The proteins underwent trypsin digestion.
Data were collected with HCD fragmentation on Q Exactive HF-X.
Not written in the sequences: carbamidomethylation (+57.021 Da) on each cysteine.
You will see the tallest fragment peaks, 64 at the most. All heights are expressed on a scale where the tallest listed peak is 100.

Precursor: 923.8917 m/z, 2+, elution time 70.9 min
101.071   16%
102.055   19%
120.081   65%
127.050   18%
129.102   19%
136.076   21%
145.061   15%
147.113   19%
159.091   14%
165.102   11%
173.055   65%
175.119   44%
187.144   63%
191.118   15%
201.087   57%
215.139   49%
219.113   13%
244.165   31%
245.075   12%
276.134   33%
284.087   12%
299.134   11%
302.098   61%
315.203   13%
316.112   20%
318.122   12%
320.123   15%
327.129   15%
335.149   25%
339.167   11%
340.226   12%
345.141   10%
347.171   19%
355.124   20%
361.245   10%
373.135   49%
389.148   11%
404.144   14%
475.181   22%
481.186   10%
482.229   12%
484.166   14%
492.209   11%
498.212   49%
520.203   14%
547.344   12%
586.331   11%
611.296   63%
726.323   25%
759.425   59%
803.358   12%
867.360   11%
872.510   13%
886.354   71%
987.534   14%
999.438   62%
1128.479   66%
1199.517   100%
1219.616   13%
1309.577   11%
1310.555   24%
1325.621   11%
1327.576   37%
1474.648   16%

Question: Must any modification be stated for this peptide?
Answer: Negative.

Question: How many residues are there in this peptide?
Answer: It has 15 residues.

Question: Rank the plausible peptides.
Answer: GDEAFQAEICDIYCR, near certain, 99%

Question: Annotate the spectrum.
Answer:
101.07 imm(Q)
102.06 imm(E)
120.08 imm(F)
136.08 imm(Y)
145.06 a2
173.06 b2
175.12 y1
191.12 AF-CO internal
201.09 EA internal
219.11 AF internal
245.08 DE internal
276.13 FQ internal
284.09 b3-H2O
302.10 b3
316.11 DEA internal
318.12 y2-NH3
335.15 y2
345.14 a4
347.17 AFQ internal
355.12 b4-H2O
373.14 b4
389.15 ICD internal
481.19 y3-NH3
492.21 a5
498.21 y3
520.20 b5
611.30 y4
726.32 y5
886.35 y6
999.44 y7
1128.48 y8
1199.52 y9
1309.58 y10-H2O
1310.56 y10-NH3
1327.58 y10
1474.65 y11

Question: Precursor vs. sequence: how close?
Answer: m/z calculated: 923.8904. Resulting error: +1.4 ppm.